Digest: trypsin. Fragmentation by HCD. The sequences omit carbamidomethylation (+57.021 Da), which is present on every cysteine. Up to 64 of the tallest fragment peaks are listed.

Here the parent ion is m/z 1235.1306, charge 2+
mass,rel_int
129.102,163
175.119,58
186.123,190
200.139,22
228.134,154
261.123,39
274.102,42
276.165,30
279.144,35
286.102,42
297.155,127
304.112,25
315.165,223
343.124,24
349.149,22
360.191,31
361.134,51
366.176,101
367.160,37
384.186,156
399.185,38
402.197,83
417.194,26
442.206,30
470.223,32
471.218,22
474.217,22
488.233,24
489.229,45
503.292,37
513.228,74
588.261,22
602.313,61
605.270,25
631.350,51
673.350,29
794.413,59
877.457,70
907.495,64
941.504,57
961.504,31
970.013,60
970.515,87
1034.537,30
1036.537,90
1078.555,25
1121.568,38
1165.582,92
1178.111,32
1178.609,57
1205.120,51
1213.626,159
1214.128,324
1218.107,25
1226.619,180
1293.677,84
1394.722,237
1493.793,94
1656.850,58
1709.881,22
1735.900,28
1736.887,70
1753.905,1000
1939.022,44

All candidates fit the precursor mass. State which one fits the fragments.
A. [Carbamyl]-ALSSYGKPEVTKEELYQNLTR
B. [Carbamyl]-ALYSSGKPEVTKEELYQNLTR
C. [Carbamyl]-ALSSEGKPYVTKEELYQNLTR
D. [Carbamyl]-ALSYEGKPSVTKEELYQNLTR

Chosen: C ([Carbamyl]-ALSSEGKPYVTKEELYQNLTR).

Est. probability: 99%
Peak labels:
y14	1753.905
y11	1394.722
b3	315.165
int GK	186.123
p-NH3^2	1226.619
b4-H2O	384.186
b2	228.134
b3-H2O	297.155
y12	1493.793
y9	1165.582
y8	1036.537
y16^2+i	970.515
y10	1293.677
b4	402.197
b5-H2O	513.228
y14-NH3	1736.887
y14^2	877.457
y7	907.495
y16^2	970.013
y6	794.413
y13	1656.850
y1	175.119
y20^2+i	1178.609
y15^2	941.504
int SSEG	361.134
y5	631.350
y16	1939.022
int SSE-H2O	286.102
int SEG	274.102
int PY	261.123
y19^2	1121.568
y4	503.292
y20^2	1178.111
y16-NH3^2	961.504
int PYV	360.191
y17^2	1034.537
y2	276.165
y14-H2O	1735.900
int LSSE	417.194
int SSE	304.112
int TKEE	488.233
b6	588.261
a2	200.139